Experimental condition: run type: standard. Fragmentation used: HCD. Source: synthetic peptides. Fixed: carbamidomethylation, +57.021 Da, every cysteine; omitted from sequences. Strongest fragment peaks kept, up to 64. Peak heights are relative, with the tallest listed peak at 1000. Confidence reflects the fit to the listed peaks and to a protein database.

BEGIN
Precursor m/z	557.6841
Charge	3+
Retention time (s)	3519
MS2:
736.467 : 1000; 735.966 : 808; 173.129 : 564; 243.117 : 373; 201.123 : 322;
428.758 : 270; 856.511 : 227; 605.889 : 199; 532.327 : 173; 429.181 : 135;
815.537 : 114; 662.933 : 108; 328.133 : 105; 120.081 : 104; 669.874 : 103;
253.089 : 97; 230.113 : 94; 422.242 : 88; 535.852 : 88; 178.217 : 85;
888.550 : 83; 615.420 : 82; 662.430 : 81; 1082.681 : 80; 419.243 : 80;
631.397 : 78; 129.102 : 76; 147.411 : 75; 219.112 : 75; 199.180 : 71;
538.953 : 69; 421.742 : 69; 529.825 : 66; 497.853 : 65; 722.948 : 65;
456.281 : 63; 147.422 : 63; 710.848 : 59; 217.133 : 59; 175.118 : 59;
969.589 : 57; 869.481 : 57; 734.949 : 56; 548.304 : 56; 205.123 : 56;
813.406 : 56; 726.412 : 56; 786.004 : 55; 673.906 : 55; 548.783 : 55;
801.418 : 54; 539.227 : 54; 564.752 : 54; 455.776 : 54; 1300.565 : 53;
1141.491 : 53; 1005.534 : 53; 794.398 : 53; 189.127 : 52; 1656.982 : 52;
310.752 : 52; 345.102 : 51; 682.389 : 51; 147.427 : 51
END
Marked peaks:
m/z 175.118: y1 +R
m/z 419.243: y3 +LM
m/z 532.327: y4 +L
m/z 631.397: y5 +V
m/z 856.511: y7 +PQ
m/z 428.758: y7(2+)
m/z 969.589: y8 +L
m/z 1082.681: y9 +L
m/z 605.889: y10(2+) +K
m/z 662.430: y11(2+) +L
m/z 735.966: y12(2+) +F
m/z 201.123: b2 +TV
m/z 815.537: b7
m/z 173.129: a2
m/z 120.081: immonium F
m/z 662.933: y11(2+)+i
m/z 736.467: y12(2+)+i
Peptide candidates:
  TVFLKLLPQVLLMR | 0.99
Mods: none
Chemical formula: C80H139N19O17S
Calculated mass: 1670.0317 Da
Mass error: -0.7 ppm
Bond coverage: 10 of 13